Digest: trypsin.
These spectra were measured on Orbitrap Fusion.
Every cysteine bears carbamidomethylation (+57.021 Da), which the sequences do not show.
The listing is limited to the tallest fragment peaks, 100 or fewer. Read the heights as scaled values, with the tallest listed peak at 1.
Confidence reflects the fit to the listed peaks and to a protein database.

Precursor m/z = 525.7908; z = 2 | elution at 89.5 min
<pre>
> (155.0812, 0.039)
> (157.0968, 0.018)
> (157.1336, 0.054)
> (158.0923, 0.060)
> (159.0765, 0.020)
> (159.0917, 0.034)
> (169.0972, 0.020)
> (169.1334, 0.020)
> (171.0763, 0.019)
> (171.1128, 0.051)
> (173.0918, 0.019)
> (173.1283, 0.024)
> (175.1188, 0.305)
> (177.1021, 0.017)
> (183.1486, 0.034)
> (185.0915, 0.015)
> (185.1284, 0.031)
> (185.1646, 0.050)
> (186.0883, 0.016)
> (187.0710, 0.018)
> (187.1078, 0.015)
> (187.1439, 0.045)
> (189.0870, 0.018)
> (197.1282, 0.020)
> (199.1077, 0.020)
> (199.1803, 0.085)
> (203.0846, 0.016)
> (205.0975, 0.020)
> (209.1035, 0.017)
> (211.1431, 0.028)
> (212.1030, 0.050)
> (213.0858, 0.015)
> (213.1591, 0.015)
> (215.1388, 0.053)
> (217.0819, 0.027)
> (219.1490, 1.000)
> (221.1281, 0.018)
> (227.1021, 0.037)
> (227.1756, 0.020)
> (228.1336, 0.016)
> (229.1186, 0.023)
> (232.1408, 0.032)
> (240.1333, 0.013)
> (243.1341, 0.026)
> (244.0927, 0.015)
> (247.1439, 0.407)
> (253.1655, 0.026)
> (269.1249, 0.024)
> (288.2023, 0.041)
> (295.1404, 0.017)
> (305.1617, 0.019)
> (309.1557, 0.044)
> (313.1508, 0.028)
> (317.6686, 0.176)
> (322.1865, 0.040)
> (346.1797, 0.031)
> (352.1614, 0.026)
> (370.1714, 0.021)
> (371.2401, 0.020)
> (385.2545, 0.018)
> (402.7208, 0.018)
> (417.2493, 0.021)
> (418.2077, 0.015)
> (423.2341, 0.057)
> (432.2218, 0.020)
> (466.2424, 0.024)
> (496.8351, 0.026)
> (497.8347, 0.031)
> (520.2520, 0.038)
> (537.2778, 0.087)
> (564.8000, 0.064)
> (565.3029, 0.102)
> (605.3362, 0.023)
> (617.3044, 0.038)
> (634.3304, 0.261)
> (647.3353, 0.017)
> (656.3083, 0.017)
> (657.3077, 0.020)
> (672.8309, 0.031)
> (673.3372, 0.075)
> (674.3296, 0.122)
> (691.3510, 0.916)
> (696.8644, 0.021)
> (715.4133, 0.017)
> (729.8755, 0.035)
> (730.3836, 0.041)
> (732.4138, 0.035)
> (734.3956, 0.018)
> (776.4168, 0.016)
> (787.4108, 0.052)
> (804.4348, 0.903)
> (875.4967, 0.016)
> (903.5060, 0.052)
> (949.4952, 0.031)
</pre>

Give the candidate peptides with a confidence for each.
FVIGPNTFR (very strong)

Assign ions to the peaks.
175.1188 y1, 322.1865 y2, 423.2341 y3, 537.2778 y4, 634.3304 y5, 317.6686 y5++, 691.3510 y6, 346.1797 y6++, 804.4348 y7, 402.7208 y7++, 903.5060 y8, 247.1439 b2, 417.2493 b4, 158.0923 y1-NH3, 305.1617 y2-NH3, 520.2520 y4-NH3, 617.3044 y5-NH3, 309.1557 y5-NH3++, 673.3372 y6-H2O, 674.3296 y6-NH3, 787.4108 y7-NH3, 219.1490 a2, 155.0812 int. GP, 171.1128 int. IG, 185.1646 int. VI-CO, 212.1030 int. PN, 213.1591 int. VI, 269.1249 int. GPN, 295.1404 int. PNT-H2O, 313.1508 int. PNT, 370.1714 int. GPNT

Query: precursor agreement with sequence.
Calc. m/z 525.7902, error +1.2 ppm.

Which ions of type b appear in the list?
b2 and b4.

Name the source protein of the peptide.
Outer membrane protein assembly factor BamA (bamA, Q5LSU6, Ruegeria pomeroyi), residues 660 to 668.